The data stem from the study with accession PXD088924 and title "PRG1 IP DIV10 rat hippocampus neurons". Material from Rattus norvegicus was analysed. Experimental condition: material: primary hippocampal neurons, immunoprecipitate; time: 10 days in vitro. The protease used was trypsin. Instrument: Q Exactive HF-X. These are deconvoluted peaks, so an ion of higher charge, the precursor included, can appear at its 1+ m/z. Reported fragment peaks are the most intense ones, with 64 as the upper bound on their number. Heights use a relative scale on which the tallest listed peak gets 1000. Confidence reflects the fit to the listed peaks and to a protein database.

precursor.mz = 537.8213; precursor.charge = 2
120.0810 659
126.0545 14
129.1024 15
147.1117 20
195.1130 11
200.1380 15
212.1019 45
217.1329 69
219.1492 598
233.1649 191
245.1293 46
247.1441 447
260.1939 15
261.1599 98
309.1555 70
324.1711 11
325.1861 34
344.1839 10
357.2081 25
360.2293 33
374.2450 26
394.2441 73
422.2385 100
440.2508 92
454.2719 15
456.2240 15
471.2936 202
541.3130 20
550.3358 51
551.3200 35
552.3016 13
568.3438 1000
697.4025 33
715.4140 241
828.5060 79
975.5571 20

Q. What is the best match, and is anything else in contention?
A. VFIFPPNIK
Estimated confidence: confident, 99%

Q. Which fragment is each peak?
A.
mz,ion
120.0810,immonium F
129.1024,y1-H2O+
147.1117,y1+
195.1130,internal PP
212.1019,internal PN
217.1329,internal FP-CO
219.1492,a2+
233.1649,internal FI-CO
245.1293,internal FP
247.1441,b2+
260.1939,y2+
261.1599,internal FI
309.1555,internal PPN
325.1861,internal PNI
357.2081,y3-NH3+
360.2293,b3+
374.2450,y3+
422.2385,internal PPNI
454.2719,y4-NH3+
456.2240,internal FPPN
471.2936,y4+
551.3200,y5-NH3+
568.3438,y5+
715.4140,y6+
828.5060,y7+
975.5571,y8+

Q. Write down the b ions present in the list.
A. b2 and b3.